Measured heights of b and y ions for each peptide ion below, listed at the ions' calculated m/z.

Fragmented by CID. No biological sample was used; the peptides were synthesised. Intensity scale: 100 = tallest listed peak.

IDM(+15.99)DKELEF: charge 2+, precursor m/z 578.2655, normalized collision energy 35
166.086; 11 (y(1))
229.118; 7 (b(2))
295.129; 8 (y(2))
333.179; 3 (y(5)²⁺)
374.663; 1 (b(6)²⁺)
376.154; 5 (b(3))
390.692; 7 (y(6)²⁺)
408.213; 4 (y(3))
431.205; 5 (b(7)²⁺)
464.210; 11 (y(7)²⁺)
491.181; 7 (b(4))
495.726; 96 (b(8)²⁺)
521.724; 4 (y(8)²⁺)
537.255; 6 (y(4))
619.276; 7 (b(5))
665.350; 5 (y(5))
748.318; 12 (b(6))
780.377; 10 (y(6))
861.402; 51 (b(7))
927.413; 22 (y(7))
990.445; 100 (b(8))
1042.440; 8 (y(8))

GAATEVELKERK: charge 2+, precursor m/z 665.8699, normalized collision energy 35
200.103; 1 (b(3))
301.151; 3 (b(4))
303.214; 10 (y(2))
401.743; 2 (y(6)²⁺)
430.193; 4 (b(5))
432.257; 13 (y(3))
451.277; 6 (y(7)²⁺)
515.798; 6 (y(8)²⁺)
529.262; 9 (b(6))
560.352; 21 (y(4))
566.322; 22 (y(9)²⁺)
592.817; 69 (b(11)²⁺)
601.841; 100 (y(10)²⁺)
637.359; 8 (y(11)²⁺)
658.304; 3 (b(7))
673.436; 19 (y(5))
771.388; 6 (b(8))
802.478; 26 (y(6))
899.483; 2 (b(9))
901.547; 31 (y(7))
1028.526; 12 (b(10))
1030.589; 13 (y(8))
1131.637; 5 (y(9))
1184.627; 7 (b(11))
1202.674; 3 (y(10))

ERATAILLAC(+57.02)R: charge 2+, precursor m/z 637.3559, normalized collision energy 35
286.151; 5 (b(2))
357.188; 1 (b(3))
406.187; 5 (y(3))
519.271; 7 (y(4))
529.273; 2 (b(5))
550.300; 2 (b(10)²⁺)
572.835; 100 (y(10)²⁺)
632.355; 7 (y(5))
642.357; 1 (b(6))
745.439; 8 (y(6))
755.441; 7 (b(7))
816.476; 6 (y(7))
868.525; 8 (b(8))
917.524; 7 (y(8))
939.562; 8 (b(9))
988.561; 18 (y(9))
1099.593; 5 (b(10))

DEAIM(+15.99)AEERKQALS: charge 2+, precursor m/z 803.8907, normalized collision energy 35
245.077; 23 (b(2))
316.114; 54 (b(3))
429.198; 15 (b(4))
576.233; 15 (b(5))
589.795; 15 (y(10)²⁺)
646.337; 15 (y(11)²⁺)
647.271; 8 (b(6))
659.309; 46 (b(11)²⁺)
681.856; 62 (y(12)²⁺)
694.827; 46 (b(12)²⁺)
702.426; 54 (y(6))
746.377; 54 (y(13)²⁺)
751.369; 100 (b(13)²⁺)
776.313; 31 (b(7))
831.468; 31 (y(7))
905.356; 8 (b(8))
960.511; 31 (y(8))
1031.548; 46 (y(9))
1061.457; 23 (b(9))
1178.583; 31 (y(10))
1189.552; 38 (b(10))

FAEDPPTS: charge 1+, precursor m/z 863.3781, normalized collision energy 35
304.150; 5 (y(3))
401.203; 100 (y(4))
516.230; 10 (y(5))
560.235; 9 (b(5))
645.273; 2 (y(6))
657.288; 2 (b(6))
758.336; 30 (b(7))

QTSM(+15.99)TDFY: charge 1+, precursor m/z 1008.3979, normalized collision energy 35
329.150; 3 (y(2))
464.181; 8 (b(4))
545.224; 8 (y(4))
565.229; 8 (b(5))
680.256; 36 (b(6))
692.260; 9 (y(5))
779.292; 30 (y(6))
827.324; 100 (b(7))
880.339; 5 (y(7))